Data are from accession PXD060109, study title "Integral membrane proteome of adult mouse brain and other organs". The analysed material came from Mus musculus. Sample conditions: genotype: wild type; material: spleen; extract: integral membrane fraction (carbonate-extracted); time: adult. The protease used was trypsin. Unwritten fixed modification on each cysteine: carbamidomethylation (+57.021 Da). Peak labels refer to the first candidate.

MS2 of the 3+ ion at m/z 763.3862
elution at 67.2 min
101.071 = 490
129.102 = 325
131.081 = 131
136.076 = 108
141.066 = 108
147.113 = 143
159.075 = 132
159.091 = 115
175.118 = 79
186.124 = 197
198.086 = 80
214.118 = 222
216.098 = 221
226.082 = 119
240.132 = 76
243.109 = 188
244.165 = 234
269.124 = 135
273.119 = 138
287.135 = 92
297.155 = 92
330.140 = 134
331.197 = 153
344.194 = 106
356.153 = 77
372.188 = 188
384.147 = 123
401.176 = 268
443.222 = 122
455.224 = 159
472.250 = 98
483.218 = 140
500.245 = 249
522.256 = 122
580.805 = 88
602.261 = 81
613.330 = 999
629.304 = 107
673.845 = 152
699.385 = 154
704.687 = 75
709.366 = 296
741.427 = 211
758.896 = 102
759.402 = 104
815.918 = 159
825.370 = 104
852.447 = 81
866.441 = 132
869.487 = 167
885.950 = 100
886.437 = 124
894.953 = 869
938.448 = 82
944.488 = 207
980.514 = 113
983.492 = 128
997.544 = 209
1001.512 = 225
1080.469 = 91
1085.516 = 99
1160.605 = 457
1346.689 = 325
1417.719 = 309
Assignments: 147.113 [y1 +K], 244.165 [y2 +P], 331.197 [y3 +S], 613.330 [y6 +PGQ], 741.427 [y7 +K], 869.487 [y8 +Q], 997.544 [y9 +Q], 1160.605 [y10 +Y], 580.805 [y10^2], 1346.689 [y11 +W], 673.845 [y11^2], 1417.719 [y12 +A], 709.366 [y12^2], 758.896 [y13^2 +V], 815.918 [y14^2 +N], 866.441 [y15^2 +T], 894.953 [y16^2 +G], 944.488 [y17^2 +V], 1001.512 [y18^2 +N], 159.075 [b2 +AS], 287.135 [b3 +Q], 401.176 [b4 +N], 500.245 [b5 +V], 129.102 [y1-H2O], 852.447 [y8-NH3], 980.514 [y9-NH3], 885.950 [y16-H2O^2], 886.437 [y16-NH3^2], 141.066 [b2-H2O], 269.124 [b3-H2O], 384.147 [b4-NH3], 483.218 [b5-NH3], 131.081 [a2], 472.250 [a5], 186.124 [int. NV-CO], 198.086 [int. SQ-H2O], 214.118 [int. NV], 216.098 [int. SQ], 243.109 [int. QN], 273.119 [int. GTN], 330.140 [int. SQN], 372.188 [int. NVGT], 101.071 [Q immonium], 136.076 [Y immonium], 159.091 [W immonium], 759.402 [y13^2 iso1]
Interpretation: ASQNVGTNVAWYQQKPGQSPK
Assignment confidence: 99%
Elemental formula: C100H154N30O32
Error: +1.0 ppm
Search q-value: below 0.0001
Precursor neutral mass: 2287.137 Da
Order taken from the database: A1-S2, P16-Q18